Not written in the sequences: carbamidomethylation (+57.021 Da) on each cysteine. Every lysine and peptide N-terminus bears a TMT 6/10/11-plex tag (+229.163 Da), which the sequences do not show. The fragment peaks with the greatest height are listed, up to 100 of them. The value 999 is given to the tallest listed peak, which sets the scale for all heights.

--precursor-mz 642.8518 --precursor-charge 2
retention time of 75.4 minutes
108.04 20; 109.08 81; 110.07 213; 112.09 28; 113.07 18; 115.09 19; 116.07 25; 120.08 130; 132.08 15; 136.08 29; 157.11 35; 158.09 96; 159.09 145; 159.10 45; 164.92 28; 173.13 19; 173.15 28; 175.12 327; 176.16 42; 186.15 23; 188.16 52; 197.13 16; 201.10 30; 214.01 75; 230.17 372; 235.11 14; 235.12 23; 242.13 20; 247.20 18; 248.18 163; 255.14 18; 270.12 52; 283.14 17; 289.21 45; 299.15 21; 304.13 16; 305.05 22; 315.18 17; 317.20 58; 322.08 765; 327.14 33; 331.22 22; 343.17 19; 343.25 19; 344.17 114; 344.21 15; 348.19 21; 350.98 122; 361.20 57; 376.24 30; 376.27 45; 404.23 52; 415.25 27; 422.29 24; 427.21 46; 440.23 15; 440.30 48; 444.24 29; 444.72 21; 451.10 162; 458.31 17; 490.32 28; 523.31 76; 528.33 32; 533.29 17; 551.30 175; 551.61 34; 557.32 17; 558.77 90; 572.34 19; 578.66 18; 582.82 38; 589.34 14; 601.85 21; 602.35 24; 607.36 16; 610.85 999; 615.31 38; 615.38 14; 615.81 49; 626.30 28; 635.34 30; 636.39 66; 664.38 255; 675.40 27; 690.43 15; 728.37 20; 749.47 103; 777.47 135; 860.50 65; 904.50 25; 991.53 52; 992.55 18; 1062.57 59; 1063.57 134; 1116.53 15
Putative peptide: SSFLIM[Oxidation]WR (prob. 99%)
Chemical formula: C57[13C]4H94N13[15N]O14S; Calculated mass: 1283.6899 Da; Precursor error: -0.7 ppm; Matched intensity: 50%; Bonds covered: 7 of 7; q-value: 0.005; Organism: Mus musculus; Measured neutral mass: 1283.689 Da; Residues the ladder does not order: none
Fragment annotation:
y1+: 175.12
y2+: 361.20
b1+: 317.20
b2+: 404.23
b3+: 551.30
b4+: 664.38
b5+: 777.47
y1-H2O+: 157.11
y1-NH3+: 158.09
y2-NH3+: 344.17
y3-CH4SO+: 444.24
y4-CH4SO+: 557.32
y7-CH4SO+: 904.50
b3-H2O+: 533.29
b6-CH4SO+: 860.50
a1+: 289.21
a2+: 376.24
a3+: 523.31
a4+: 636.39
a5+: 749.47
parent-CH4SO++: 610.85
internal SFL: 348.19
Imm-R-NH3: 112.09
Imm-F: 120.08
Imm-W: 159.09
tag ion: 230.17

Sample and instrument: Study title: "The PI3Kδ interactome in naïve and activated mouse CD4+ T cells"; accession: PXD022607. organism=Mus musculus. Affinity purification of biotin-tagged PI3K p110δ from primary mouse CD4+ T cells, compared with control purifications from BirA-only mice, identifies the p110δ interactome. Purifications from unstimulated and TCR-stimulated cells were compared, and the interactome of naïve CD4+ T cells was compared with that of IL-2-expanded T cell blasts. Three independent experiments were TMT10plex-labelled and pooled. Cleavage enzyme: trypsin. Acquired on Q Exactive Plus with HCD.